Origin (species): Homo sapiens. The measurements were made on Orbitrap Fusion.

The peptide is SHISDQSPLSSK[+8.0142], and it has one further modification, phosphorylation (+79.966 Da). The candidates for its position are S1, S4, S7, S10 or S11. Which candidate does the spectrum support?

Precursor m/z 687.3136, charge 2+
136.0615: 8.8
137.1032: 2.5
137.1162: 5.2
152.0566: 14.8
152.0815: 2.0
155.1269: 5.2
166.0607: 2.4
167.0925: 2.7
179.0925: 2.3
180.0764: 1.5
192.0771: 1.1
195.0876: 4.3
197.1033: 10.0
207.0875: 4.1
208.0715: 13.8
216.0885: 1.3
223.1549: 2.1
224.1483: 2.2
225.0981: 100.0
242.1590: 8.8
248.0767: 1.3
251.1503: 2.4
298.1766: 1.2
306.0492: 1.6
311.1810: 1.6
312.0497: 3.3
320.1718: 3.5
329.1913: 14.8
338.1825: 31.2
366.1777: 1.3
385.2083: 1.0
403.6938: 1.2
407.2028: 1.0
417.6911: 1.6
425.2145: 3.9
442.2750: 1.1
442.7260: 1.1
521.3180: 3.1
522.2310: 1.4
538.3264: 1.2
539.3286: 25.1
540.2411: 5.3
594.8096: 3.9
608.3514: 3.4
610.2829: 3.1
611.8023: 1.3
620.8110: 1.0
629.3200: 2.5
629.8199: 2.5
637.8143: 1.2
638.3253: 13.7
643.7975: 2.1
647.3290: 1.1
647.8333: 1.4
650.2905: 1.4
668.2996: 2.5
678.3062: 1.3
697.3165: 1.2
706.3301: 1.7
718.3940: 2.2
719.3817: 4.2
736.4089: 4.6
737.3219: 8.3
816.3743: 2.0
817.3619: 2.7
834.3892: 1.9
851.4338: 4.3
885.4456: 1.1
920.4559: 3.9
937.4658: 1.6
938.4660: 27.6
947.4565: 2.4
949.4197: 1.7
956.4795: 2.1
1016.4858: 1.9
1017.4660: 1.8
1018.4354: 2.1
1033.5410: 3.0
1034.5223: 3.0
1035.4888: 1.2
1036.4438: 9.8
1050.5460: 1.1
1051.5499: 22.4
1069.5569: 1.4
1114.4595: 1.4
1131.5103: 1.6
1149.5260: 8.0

The fragment evidence, b(4) at 425.2145, b(5) at 540.2411 and b(6) at 668.2996, agrees with S7 but not with S4. Checked against y(3) at 329.1913, y(4) at 442.2750 and y(5) at 539.3286: S7 fits, no fit for S10. The assignment to S7 agrees with y(2) at 242.1590, y(3) at 329.1913 and y(5) at 539.3286, while the assignment to S11 does not. The modification is located at S7, i.e. SHISDQS[+79.9663]PLSSK[+8.0142].

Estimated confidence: very high
Peaks accounted for:
137.1162,y(1)-18
155.1269,y(1)
197.1033,a(2)
207.0875,b(2)-18
223.1549,HI-28 internal
224.1483,y(2)-18
225.0981,b(2)
242.1590,y(2)
251.1503,HI internal
298.1766,PLS internal
311.1810,y(3)-18
320.1718,b(3)-18
329.1913,y(3)
338.1825,b(3)
385.2083,PLSS internal
407.2028,b(4)-18
425.2145,b(4)
442.2750,y(4)
521.3180,y(5)-18
522.2310,b(5)-18
539.3286,y(5)
540.2411,b(5)
594.8096,y(11)-98^2
608.3514,y(6)-98
638.3253,parent-98^2
643.7975,y(11)^2
650.2905,b(6)-18
668.2996,b(6)
678.3062,parent-18^2
706.3301,y(6)
736.4089,y(7)-98
737.3219,b(7)-98
816.3743,y(7)-18
817.3619,y(7)-17
834.3892,y(7)
851.4338,y(8)-98
938.4660,y(9)-98
947.4565,b(9)-98
949.4197,y(8)
1018.4354,y(9)-18
1036.4438,y(9)
1051.5499,y(10)-98
1114.4595,b(10)-18
1131.5103,y(10)-18
1149.5260,y(10)